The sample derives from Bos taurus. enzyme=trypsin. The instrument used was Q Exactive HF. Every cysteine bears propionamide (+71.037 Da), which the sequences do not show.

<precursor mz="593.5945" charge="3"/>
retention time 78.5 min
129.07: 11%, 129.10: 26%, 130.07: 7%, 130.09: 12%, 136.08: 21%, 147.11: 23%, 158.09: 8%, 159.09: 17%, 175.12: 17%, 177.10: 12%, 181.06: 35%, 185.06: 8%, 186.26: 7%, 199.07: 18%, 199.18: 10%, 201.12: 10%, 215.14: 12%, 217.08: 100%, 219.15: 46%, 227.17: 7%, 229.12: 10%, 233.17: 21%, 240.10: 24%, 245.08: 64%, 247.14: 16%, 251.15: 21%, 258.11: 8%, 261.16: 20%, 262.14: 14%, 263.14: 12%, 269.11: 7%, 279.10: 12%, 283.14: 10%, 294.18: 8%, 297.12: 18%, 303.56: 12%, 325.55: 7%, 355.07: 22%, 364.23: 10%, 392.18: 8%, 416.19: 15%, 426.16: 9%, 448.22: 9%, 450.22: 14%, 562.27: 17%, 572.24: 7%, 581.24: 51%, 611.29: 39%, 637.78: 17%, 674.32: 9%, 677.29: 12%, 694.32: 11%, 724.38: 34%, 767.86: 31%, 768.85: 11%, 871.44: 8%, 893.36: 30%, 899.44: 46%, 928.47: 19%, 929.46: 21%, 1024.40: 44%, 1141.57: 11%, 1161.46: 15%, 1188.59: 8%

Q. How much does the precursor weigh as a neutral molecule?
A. Subtract 1.00728 from the m/z and multiply the result by 3: 1777.762 Da.

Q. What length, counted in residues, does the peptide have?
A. The peptide is 14 residues long.

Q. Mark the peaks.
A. 147.11: y1 +K; 262.14: y2 +D; 448.22: y3 +W; 562.27: y4 +N; 677.29: y5 +D; 893.36: y7 +SE; 1024.40: y8 +M; 1161.46: y9 +H; 581.24: y9^2; 637.78: y10^2 +L; 694.32: y11^2 +L; 767.86: y12^2 +F; 245.08: b2 +DE; 129.10: y1-18; 130.09: y1-17; 572.24: y9-18^2; 217.08: a2; 364.23: int. LLH; 159.09: Imm-W

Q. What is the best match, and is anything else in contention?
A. DEFLLHMSEDNWDK - 99%

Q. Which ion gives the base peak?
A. m/z 217.08 is a2: the first 2 residues (DE), charge 1+, minus CO.

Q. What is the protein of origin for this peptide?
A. (3R)-3-hydroxyacyl-CoA dehydrogenase (HSD17B8, A0AAF6DLJ3), residues 107 to 120.

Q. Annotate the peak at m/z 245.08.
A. m/z 245.08 is assigned as b2, that is, the first 2 residues (DE), charge 1+.

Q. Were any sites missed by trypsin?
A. None were missed.